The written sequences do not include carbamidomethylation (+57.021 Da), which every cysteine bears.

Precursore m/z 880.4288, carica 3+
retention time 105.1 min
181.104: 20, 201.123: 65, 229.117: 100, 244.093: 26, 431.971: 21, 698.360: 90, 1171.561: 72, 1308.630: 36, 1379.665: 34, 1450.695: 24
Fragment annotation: 229.117 -> b2, 698.360 -> y6, 1171.561 -> y11, 201.123 -> a2, 1308.630 -> y12, 1379.665 -> y13, 244.093 -> int(DAG), 1450.695 -> y14
Assignment: IDAGYGDLEAALAAHGSLTDGFVGYR
ID confidence: possible
Runners-up: none

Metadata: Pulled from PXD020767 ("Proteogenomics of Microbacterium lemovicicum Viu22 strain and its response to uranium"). The specimen is from Microbacterium sp. LEw-1055. Experimental condition: strain: Viu22. The proteins underwent trypsin digestion. The measurements were made on Q Exactive HF.